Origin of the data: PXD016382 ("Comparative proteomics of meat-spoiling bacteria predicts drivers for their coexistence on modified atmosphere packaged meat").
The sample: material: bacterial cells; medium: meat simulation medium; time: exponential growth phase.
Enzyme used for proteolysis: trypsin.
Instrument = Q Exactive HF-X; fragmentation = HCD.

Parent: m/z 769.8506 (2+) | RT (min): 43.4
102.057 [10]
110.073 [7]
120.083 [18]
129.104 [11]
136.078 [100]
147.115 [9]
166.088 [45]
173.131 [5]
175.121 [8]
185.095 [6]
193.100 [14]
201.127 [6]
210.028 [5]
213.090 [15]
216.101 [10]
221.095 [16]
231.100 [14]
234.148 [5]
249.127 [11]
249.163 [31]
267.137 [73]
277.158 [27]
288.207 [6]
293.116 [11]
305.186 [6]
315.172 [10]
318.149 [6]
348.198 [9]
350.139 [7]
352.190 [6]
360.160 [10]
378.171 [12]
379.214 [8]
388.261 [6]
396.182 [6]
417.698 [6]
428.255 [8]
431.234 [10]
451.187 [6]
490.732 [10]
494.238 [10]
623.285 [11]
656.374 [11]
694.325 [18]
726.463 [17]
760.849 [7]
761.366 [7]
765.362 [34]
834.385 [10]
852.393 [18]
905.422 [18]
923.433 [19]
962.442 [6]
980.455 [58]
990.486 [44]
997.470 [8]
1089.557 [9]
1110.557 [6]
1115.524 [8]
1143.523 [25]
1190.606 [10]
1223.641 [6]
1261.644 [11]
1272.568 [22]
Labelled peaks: y1 at 166.088, y2 at 267.137, y3 at 396.182, b4 at 379.214, b5 at 494.238, b6 at 623.285, b7 at 694.325, b8 at 765.362, b9 at 852.393, b10 at 923.433, b11 at 980.455, b11^2 at 490.732, b12 at 1143.523, b13 at 1272.568, y2-18 at 249.127, y3-18 at 378.171, b9-18 at 834.385, b9-18^2 at 417.698, b10-18 at 905.422, b11-18 at 962.442, a12 at 1115.524, precursor-18^2 at 760.849, GY-28 internal at 193.100, ET-18 internal at 213.090, SAG internal at 216.101, GY internal at 221.095, ET internal at 231.100, YE internal at 293.116, GYE internal at 350.139, GYET internal at 451.187, imm(E) at 102.057, imm(H) at 110.073, imm(F) at 120.083, imm(Y) at 136.078
Candidate sequences: {"GALHDEAASAGYETF": "confident"}
Mods: none | Formula: C67H95N17O25 | Precursor mass error: +11.8 ppm | Intensity explained: 68% | Cleavages seen: 11 of 14 | Order not fixed by the main ion series: G1-H4